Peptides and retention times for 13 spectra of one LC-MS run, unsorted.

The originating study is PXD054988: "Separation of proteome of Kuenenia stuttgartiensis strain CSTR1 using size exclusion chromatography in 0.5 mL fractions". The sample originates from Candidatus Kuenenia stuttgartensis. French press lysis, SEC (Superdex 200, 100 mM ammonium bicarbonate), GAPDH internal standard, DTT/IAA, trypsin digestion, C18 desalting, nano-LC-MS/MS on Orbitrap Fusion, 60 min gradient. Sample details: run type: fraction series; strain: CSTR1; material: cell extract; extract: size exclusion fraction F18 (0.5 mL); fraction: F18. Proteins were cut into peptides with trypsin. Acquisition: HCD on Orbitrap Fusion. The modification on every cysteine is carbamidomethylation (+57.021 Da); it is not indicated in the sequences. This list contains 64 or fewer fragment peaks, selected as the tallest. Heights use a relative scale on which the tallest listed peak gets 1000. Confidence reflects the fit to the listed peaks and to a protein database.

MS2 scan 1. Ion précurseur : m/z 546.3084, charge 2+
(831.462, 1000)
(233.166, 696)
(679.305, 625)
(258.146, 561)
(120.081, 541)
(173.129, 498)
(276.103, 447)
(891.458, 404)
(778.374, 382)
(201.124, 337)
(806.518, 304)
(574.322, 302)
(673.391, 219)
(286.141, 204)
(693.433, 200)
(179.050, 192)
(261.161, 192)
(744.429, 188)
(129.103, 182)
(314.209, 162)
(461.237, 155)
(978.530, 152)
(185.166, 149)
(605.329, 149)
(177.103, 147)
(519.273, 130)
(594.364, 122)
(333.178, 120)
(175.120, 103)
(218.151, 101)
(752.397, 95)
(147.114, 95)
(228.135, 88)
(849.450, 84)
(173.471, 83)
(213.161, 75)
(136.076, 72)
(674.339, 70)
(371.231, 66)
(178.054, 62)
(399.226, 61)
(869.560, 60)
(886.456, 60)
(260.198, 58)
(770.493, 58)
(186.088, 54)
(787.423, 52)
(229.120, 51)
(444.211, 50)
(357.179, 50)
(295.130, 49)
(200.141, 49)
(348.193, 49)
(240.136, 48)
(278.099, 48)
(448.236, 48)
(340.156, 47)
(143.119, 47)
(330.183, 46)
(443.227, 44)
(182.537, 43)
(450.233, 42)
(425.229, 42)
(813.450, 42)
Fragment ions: 147.114 -> y1, 218.151 -> y2, 333.178 -> y3, 461.237 -> y4, 574.322 -> y5, 673.391 -> y6, 744.429 -> y7, 831.462 -> y8, 978.530 -> y9, 261.161 -> b2, 348.193 -> b3, 129.103 -> y1-H2O, 200.141 -> y2-H2O, 201.124 -> y2-NH3, 443.227 -> y4-H2O, 444.211 -> y4-NH3, 813.450 -> y8-H2O, 330.183 -> b3-H2O, 233.166 -> a2, 240.136 -> internal SAV-H2O, 258.146 -> internal SAV, 357.179 -> internal LQD, 371.231 -> internal SAVL, 120.081 -> immonium F
Best match: LFSAVLQDAK
Certainty: 99%
Retention time: 23.7 min

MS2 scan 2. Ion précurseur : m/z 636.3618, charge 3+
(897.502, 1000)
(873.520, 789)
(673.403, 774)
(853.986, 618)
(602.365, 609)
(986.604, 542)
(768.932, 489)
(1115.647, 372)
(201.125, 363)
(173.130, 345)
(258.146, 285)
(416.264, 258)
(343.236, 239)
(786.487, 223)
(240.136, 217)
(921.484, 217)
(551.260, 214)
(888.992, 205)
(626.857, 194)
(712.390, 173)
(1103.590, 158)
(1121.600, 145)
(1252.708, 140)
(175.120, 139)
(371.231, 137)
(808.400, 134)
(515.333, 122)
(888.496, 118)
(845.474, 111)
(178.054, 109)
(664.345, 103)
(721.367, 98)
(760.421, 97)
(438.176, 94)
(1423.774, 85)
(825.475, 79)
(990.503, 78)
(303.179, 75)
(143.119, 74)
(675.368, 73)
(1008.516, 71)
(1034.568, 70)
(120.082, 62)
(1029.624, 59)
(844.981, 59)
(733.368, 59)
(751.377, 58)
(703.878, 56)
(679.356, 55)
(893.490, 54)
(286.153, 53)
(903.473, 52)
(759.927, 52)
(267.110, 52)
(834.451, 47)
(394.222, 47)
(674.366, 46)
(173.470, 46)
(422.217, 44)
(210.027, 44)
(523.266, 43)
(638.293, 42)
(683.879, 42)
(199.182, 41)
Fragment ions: 175.120 -> y1, 303.179 -> y2, 416.264 -> y3, 515.333 -> y4, 602.365 -> y5, 673.403 -> y6, 786.487 -> y7, 873.520 -> y8, 986.604 -> y9, 1115.647 -> y10, 1252.708 -> y11, 626.857 -> y11(2+), 683.879 -> y12(2+), 1423.774 -> y13, 712.390 -> y13(2+), 768.932 -> y14(2+), 825.475 -> y15(2+), 853.986 -> y16(2+), 897.502 -> y17(2+), 201.125 -> b2, 258.146 -> b3, 371.231 -> b4, 921.484 -> b9, 1034.568 -> b10, 1121.600 -> b11, 286.153 -> y2-NH3, 675.368 -> y12-NH3(2+), 703.878 -> y13-NH3(2+), 759.927 -> y14-H2O(2+), 760.421 -> y14-NH3(2+), 844.981 -> y16-H2O(2+), 845.474 -> y16-NH3(2+), 888.496 -> y17-H2O(2+), 888.992 -> y17-NH3(2+), 240.136 -> b3-H2O, 903.473 -> b9-H2O, 1103.590 -> b11-H2O, 173.130 -> a2, 343.236 -> a4, 893.490 -> a9, 267.110 -> internal HE, 422.217 -> internal LGNH, 438.176 -> internal GNHE
Best match: ISGILGNHEISIASVIQR
Certainty: 99%
Retention time: 28.2 min

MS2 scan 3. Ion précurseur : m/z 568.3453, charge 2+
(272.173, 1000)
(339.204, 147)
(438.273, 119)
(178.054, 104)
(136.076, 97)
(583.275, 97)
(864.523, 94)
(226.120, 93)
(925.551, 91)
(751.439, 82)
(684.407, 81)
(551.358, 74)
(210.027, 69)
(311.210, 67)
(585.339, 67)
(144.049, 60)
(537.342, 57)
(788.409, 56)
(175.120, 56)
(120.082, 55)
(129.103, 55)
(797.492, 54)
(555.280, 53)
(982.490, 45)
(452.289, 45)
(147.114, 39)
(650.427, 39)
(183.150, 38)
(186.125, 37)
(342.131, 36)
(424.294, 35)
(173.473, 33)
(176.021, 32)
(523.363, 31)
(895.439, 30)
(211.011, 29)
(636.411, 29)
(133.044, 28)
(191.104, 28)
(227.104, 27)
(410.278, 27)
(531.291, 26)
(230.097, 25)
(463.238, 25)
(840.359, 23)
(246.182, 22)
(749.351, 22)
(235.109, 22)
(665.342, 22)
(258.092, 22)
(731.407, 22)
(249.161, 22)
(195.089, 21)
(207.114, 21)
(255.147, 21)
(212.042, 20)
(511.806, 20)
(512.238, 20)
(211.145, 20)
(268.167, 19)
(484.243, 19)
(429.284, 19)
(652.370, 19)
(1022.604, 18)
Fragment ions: 175.120 -> y1, 272.173 -> y2, 585.339 -> y5, 684.407 -> y6, 797.492 -> y7, 925.551 -> y9, 1022.604 -> y10, 511.806 -> y10(2+), 211.145 -> b2, 268.167 -> b3, 339.204 -> b4, 452.289 -> b5, 551.358 -> b6, 650.427 -> b7, 864.523 -> b9, 255.147 -> y2-NH3, 183.150 -> a2, 311.210 -> a4, 424.294 -> a5, 523.363 -> a6, 226.120 -> internal PGA, 438.273 -> internal PGALV, 537.342 -> internal PGALVV
Best match: LPGALVVVDPR
Certainty: 99%
Likely also present: APEDGLPCVAYIGHGGAGHYVK, 4+, precursor 567.78. Ions: 147.114 -> y1, 246.182 -> y2, 583.275 -> b6, 788.409 -> y8, 840.359 -> b8, 982.490 -> y10
Retention time: 25.0 min

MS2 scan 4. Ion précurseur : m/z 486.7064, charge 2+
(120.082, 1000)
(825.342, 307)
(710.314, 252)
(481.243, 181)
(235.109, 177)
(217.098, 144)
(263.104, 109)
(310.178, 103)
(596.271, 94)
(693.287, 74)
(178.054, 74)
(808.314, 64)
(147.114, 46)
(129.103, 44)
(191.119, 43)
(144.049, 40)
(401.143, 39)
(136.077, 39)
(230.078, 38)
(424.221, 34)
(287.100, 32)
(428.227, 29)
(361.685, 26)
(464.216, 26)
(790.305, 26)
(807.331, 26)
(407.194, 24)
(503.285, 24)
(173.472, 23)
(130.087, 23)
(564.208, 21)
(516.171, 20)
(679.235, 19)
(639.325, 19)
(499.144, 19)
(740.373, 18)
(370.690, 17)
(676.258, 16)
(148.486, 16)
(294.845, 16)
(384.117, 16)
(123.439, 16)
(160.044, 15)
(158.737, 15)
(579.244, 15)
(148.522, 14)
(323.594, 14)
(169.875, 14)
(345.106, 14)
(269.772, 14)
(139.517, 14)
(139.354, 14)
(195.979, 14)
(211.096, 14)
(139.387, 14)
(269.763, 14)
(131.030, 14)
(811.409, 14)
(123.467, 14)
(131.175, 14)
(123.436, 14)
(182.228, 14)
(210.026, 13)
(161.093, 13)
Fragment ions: 147.114 -> y1, 310.178 -> y2, 424.221 -> y3, 481.243 -> y4, 596.271 -> y5, 710.314 -> y6, 825.342 -> y7, 263.104 -> b2, 129.103 -> y1-H2O, 130.087 -> y1-NH3, 407.194 -> y3-NH3, 464.216 -> y4-NH3, 579.244 -> y5-NH3, 693.287 -> y6-NH3, 807.331 -> y7-H2O, 808.314 -> y7-NH3, 235.109 -> a2, 230.078 -> internal DN, 287.100 -> internal NDG, 345.106 -> internal DND, 401.143 -> internal NDGN, 120.082 -> immonium F, 136.077 -> immonium Y
Best match: FDNDGNYK
Certainty: 99%
Retention time: 13.3 min

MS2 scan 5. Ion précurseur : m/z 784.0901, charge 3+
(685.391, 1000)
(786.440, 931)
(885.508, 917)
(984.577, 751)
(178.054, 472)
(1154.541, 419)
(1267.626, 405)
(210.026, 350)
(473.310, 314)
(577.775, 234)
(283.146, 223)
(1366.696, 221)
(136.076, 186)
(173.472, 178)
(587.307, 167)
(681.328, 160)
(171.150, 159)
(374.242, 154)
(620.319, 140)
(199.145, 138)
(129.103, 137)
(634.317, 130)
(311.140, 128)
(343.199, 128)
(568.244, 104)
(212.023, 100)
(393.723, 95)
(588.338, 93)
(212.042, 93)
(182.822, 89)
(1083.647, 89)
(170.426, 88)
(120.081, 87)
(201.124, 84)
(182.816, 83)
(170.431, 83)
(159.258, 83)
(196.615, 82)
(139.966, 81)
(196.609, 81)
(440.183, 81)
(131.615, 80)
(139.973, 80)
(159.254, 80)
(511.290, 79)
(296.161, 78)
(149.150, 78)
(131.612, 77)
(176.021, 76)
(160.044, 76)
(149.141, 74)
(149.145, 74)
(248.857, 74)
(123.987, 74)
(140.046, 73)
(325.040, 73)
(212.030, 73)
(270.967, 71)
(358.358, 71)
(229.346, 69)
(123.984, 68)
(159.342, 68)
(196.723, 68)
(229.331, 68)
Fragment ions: 374.242 -> y4, 473.310 -> y5, 588.338 -> y6, 685.391 -> y7, 343.199 -> y7(2+), 786.440 -> y8, 393.723 -> y8(2+), 885.508 -> y9, 984.577 -> y10, 1083.647 -> y11, 311.140 -> b2, 440.183 -> b3, 568.244 -> b4, 681.328 -> b5, 1154.541 -> b9, 577.775 -> b9(2+), 1267.626 -> b10, 634.317 -> b10(2+), 1366.696 -> b11, 129.103 -> y1-H2O, 283.146 -> a2, 171.150 -> internal VV-CO, 199.145 -> internal VV, 201.124 -> internal VT, 120.081 -> immonium F, 136.076 -> immonium Y
Best match: YFEQLKTEDLVVVTPDVGGIK
Certainty: 99%
Retention time: 29.1 min

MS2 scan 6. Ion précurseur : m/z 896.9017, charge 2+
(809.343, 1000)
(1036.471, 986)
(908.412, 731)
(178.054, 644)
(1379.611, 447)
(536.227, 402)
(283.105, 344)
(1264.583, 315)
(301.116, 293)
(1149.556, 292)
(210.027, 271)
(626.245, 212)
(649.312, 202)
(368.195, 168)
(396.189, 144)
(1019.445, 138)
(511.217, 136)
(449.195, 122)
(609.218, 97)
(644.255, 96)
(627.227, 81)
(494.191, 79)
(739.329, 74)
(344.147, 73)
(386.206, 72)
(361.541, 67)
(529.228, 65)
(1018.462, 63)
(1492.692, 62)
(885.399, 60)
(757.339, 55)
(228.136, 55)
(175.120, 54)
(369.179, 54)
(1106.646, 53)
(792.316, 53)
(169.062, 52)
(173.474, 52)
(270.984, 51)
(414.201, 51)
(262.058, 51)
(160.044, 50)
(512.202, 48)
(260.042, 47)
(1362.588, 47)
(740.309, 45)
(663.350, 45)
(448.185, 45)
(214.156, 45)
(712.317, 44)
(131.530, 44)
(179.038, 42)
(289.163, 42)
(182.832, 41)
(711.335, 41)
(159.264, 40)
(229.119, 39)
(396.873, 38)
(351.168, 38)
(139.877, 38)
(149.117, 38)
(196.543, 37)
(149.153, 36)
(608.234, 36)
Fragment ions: 175.120 -> y1, 289.163 -> y2, 449.195 -> y3, 536.227 -> y4, 649.312 -> y5, 809.343 -> y6, 908.412 -> y7, 1036.471 -> y8, 1149.556 -> y9, 1264.583 -> y10, 1379.611 -> y11, 1492.692 -> y12, 301.116 -> b3, 414.201 -> b4, 529.228 -> b5, 644.255 -> b6, 757.339 -> b7, 885.399 -> b8, 792.316 -> y6-NH3, 1018.462 -> y8-H2O, 1019.445 -> y8-NH3, 1362.588 -> y11-NH3, 169.062 -> b2-H2O, 283.105 -> b3-H2O, 396.189 -> b4-H2O, 511.217 -> b5-H2O, 512.202 -> b5-NH3, 626.245 -> b6-H2O, 627.227 -> b6-NH3, 739.329 -> b7-H2O, 740.309 -> b7-NH3, 386.206 -> a4, 228.136 -> internal NL, 229.119 -> internal LD, 344.147 -> internal LDD
Best match: EGNLDDIQVCLSCNR
Certainty: 99%
Retention time: 24.6 min

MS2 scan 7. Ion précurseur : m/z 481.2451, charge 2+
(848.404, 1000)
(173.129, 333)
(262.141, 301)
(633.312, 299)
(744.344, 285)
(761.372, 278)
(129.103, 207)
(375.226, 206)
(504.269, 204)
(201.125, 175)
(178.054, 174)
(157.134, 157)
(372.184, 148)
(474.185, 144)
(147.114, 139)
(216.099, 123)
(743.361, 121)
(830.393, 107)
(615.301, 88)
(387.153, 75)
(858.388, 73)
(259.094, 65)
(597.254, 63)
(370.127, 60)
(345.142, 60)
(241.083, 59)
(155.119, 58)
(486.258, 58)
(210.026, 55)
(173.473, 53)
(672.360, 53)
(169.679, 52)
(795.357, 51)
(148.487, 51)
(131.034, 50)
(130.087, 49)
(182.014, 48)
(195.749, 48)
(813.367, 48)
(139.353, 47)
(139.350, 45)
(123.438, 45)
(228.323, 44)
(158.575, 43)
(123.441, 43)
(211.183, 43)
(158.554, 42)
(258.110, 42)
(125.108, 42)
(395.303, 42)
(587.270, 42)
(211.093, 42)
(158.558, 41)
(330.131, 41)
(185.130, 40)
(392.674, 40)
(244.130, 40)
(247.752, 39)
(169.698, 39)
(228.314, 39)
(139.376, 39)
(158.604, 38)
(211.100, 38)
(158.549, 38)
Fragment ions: 147.114 -> y1, 262.141 -> y2, 375.226 -> y3, 504.269 -> y4, 633.312 -> y5, 761.372 -> y6, 848.404 -> y7, 201.125 -> b2, 587.270 -> b5, 129.103 -> y1-H2O, 130.087 -> y1-NH3, 244.130 -> y2-H2O, 486.258 -> y4-H2O, 615.301 -> y5-H2O, 743.361 -> y6-H2O, 744.344 -> y6-NH3, 372.184 -> y6-H2O(2+), 830.393 -> y7-H2O, 173.129 -> a2, 216.099 -> internal SQ, 241.083 -> internal EE-H2O, 258.110 -> internal QE, 259.094 -> internal EE, 345.142 -> internal SQE, 387.153 -> internal QEE, 474.185 -> internal SQEE
Best match: LSQEEIDK
Certainty: 99%
Retention time: 13.9 min

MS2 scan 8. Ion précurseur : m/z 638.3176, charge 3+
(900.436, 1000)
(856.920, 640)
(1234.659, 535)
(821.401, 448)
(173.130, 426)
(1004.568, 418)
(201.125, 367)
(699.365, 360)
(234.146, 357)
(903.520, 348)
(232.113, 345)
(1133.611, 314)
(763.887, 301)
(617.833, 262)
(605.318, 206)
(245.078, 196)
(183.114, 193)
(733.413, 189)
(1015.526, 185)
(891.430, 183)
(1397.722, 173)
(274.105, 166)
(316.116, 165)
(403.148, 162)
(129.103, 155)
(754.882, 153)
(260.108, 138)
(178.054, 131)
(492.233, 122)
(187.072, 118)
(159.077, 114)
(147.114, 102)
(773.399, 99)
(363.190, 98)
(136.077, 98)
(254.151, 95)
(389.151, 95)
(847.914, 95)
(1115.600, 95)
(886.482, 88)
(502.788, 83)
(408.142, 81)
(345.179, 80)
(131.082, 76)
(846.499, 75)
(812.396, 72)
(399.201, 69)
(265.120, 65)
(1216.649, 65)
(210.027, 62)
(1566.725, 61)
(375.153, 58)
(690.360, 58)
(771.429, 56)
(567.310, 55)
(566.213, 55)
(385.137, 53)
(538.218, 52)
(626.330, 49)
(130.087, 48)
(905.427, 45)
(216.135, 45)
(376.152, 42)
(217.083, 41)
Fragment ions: 147.114 -> y1, 234.146 -> y2, 363.190 -> y3, 492.233 -> y4, 605.318 -> y5, 733.413 -> y6, 846.499 -> y7, 903.520 -> y8, 1004.568 -> y9, 502.788 -> y9(2+), 1133.611 -> y10, 567.310 -> y10(2+), 1234.659 -> y11, 617.833 -> y11(2+), 1397.722 -> y12, 699.365 -> y12(2+), 763.887 -> y13(2+), 821.401 -> y14(2+), 856.920 -> y15(2+), 900.436 -> y16(2+), 201.125 -> b2, 129.103 -> y1-H2O, 130.087 -> y1-NH3, 216.135 -> y2-H2O, 345.179 -> y3-H2O, 1115.600 -> y10-H2O, 1216.649 -> y11-H2O, 690.360 -> y12-H2O(2+), 754.882 -> y13-H2O(2+), 812.396 -> y14-H2O(2+), 847.914 -> y15-H2O(2+), 891.430 -> y16-H2O(2+), 183.114 -> b2-H2O, 254.151 -> b3-H2O, 173.130 -> a2, 131.082 -> internal SA-CO, 159.077 -> internal SA, 187.072 -> internal AD, 217.083 -> internal ES, 245.078 -> internal DE, 265.120 -> internal YT, 274.105 -> internal SAD, 316.116 -> internal ADE, 403.148 -> internal SADE, 408.142 -> internal DEY, 136.077 -> immonium Y
Best match: ISADEYTETGLKLEESK
Certainty: 99%
Retention time: 22.0 min

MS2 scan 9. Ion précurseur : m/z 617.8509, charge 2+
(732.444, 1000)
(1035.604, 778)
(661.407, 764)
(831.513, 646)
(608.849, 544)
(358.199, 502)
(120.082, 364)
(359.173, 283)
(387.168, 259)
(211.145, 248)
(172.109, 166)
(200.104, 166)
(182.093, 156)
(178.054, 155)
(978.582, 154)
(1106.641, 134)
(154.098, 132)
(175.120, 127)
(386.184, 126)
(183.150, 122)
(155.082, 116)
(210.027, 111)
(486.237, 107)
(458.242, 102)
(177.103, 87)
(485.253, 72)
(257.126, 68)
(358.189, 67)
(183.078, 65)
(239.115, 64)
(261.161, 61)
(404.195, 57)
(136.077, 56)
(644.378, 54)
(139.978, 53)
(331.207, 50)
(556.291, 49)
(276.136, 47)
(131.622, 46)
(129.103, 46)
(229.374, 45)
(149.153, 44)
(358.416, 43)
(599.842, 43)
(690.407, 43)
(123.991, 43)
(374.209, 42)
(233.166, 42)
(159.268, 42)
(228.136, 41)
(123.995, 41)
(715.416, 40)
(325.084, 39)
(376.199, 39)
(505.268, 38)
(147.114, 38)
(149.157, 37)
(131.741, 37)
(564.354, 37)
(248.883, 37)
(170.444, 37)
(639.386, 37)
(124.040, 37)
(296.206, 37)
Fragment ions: 175.120 -> y1, 564.354 -> y4, 661.407 -> y5, 331.207 -> y5(2+), 732.444 -> y6, 831.513 -> y7, 978.582 -> y8, 1035.604 -> y9, 1106.641 -> y10, 200.104 -> b2, 257.126 -> b3, 404.195 -> b4, 644.378 -> y5-NH3, 715.416 -> y6-NH3, 182.093 -> b2-H2O, 183.078 -> b2-NH3, 239.115 -> b3-H2O, 386.184 -> b4-H2O, 387.168 -> b4-NH3, 485.253 -> b5-H2O, 486.237 -> b5-NH3, 556.291 -> b6-H2O, 172.109 -> a2, 376.199 -> a4, 608.849 -> precursor-H2O(2+), 183.150 -> internal PL-CO, 211.145 -> internal PL, 276.136 -> internal AGF, 374.209 -> internal PLY, 120.082 -> immonium F, 136.077 -> immonium Y
Best match: QAGFVAPLYLR
Certainty: 99%
Retention time: 27.0 min

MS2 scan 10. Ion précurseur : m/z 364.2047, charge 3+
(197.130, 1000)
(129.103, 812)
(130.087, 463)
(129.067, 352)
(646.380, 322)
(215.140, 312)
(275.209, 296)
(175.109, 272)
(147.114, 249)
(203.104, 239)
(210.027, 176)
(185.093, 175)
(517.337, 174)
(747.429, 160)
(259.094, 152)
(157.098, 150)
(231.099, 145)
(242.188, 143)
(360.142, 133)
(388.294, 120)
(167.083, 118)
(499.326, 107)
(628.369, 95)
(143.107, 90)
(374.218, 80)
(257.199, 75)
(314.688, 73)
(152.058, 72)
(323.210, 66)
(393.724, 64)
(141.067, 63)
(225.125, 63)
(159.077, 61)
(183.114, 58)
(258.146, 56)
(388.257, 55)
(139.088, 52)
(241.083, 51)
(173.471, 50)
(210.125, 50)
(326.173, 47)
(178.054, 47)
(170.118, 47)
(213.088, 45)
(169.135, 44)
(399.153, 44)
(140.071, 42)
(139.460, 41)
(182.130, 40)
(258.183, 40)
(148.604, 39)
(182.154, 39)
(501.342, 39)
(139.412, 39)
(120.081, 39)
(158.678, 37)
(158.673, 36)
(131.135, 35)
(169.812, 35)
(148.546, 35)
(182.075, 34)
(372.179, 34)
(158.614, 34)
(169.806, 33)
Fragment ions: 147.114 -> y1, 275.209 -> y2, 388.294 -> y3, 517.337 -> y4, 646.380 -> y5, 747.429 -> y6, 374.218 -> y6(2+), 129.103 -> y1-H2O, 130.087 -> y1-NH3, 257.199 -> y2-H2O, 258.183 -> y2-NH3, 499.326 -> y4-H2O, 628.369 -> y5-H2O, 314.688 -> y5-H2O(2+), 225.125 -> b2-H2O, 326.173 -> b3-H2O, 215.140 -> a2, 360.142 -> internal TEE, 372.179 -> internal EEI
Best match: EITTEEIKK
Certainty: 99%
Retention time: 13.6 min

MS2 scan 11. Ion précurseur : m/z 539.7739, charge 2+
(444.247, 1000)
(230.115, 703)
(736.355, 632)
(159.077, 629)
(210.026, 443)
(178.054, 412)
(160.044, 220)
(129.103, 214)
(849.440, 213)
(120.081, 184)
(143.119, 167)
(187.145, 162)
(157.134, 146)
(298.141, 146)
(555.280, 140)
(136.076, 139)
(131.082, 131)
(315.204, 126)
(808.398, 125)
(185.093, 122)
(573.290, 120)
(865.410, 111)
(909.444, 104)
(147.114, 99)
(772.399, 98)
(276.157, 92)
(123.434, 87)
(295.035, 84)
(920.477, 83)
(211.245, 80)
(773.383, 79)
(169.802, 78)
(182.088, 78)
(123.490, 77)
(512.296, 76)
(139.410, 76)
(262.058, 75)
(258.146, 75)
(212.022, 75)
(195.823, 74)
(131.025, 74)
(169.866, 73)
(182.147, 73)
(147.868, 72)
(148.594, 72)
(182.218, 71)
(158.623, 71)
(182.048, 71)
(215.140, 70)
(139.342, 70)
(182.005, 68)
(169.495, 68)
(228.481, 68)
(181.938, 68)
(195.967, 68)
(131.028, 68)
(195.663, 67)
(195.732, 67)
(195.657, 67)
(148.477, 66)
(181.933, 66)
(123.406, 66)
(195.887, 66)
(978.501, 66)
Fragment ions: 147.114 -> y1, 276.157 -> y2, 444.247 -> y4, 573.290 -> y5, 736.355 -> y6, 849.440 -> y7, 920.477 -> y8, 159.077 -> b2, 230.115 -> b3, 129.103 -> y1-H2O, 258.146 -> y2-H2O, 555.280 -> y5-H2O, 131.082 -> a2, 298.141 -> internal EPA, 136.076 -> immonium Y
Best match: TGAIYEPAEK
Certainty: 99%
Retention time: 16.1 min

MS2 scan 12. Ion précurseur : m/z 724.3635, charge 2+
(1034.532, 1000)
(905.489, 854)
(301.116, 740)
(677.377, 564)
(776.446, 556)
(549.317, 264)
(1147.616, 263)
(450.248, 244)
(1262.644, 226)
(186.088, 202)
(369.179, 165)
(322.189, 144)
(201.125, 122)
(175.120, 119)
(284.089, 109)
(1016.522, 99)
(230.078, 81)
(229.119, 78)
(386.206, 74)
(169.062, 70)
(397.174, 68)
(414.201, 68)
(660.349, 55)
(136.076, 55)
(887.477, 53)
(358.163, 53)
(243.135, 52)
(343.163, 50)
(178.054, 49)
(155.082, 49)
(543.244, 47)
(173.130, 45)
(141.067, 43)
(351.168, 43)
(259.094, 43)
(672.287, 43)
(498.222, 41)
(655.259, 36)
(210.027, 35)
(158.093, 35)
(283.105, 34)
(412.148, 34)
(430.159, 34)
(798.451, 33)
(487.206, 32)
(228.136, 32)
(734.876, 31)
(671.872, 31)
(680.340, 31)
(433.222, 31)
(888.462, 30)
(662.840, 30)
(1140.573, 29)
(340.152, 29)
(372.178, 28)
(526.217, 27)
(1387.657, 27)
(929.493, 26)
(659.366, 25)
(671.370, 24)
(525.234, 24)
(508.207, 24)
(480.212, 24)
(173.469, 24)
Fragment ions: 175.120 -> y1, 322.189 -> y2, 450.248 -> y3, 549.317 -> y4, 677.377 -> y5, 776.446 -> y6, 905.489 -> y7, 1034.532 -> y8, 1147.616 -> y9, 1262.644 -> y10, 186.088 -> b2, 301.116 -> b3, 414.201 -> b4, 543.244 -> b5, 672.287 -> b6, 433.222 -> y3-NH3, 660.349 -> y5-NH3, 887.477 -> y7-H2O, 888.462 -> y7-NH3, 1016.522 -> y8-H2O, 680.340 -> y11-NH3(2+), 169.062 -> b2-NH3, 283.105 -> b3-H2O, 284.089 -> b3-NH3, 397.174 -> b4-NH3, 525.234 -> b5-H2O, 526.217 -> b5-NH3, 655.259 -> b6-NH3, 158.093 -> a2, 386.206 -> a4, 201.125 -> internal DL-CO, 228.136 -> internal VQ, 229.119 -> internal DL, 230.078 -> internal ND, 243.135 -> internal LE, 259.094 -> internal EE, 340.152 -> internal DLE-H2O, 343.163 -> internal NDL, 358.163 -> internal DLE, 372.178 -> internal LEE, 487.206 -> internal DLEE
Best match: ANDLEEVQVQFR
Certainty: 99%
Retention time: 24.2 min

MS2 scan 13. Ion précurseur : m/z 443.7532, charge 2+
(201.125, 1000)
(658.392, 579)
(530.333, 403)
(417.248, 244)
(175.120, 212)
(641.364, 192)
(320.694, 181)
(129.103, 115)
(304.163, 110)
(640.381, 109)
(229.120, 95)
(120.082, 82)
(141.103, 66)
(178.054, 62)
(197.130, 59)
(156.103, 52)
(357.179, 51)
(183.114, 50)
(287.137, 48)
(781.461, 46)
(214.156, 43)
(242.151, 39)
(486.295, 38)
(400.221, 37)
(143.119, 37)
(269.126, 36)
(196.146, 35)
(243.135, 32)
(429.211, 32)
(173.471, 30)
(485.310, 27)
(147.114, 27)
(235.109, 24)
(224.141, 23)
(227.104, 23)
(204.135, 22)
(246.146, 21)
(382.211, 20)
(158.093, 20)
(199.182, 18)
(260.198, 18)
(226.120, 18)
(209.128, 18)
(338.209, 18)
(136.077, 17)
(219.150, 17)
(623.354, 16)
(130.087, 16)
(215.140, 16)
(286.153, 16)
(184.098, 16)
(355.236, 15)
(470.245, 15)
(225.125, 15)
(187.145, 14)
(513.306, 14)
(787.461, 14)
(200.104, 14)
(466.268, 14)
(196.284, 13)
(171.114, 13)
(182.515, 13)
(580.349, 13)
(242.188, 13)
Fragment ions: 175.120 -> y1, 304.163 -> y2, 417.248 -> y3, 530.333 -> y4, 658.392 -> y5, 229.120 -> b2, 357.179 -> b3, 158.093 -> y1-NH3, 286.153 -> y2-H2O, 287.137 -> y2-NH3, 400.221 -> y3-NH3, 513.306 -> y4-NH3, 640.381 -> y5-H2O, 641.364 -> y5-NH3, 320.694 -> y5-H2O(2+), 201.125 -> a2, 214.156 -> internal IQ-CO, 215.140 -> internal LE-CO, 225.125 -> internal LE-H2O, 242.151 -> internal IQ, 243.135 -> internal LE, 355.236 -> internal IQL
Best match: DIQLLER
Certainty: 99%
Retention time: 22.9 min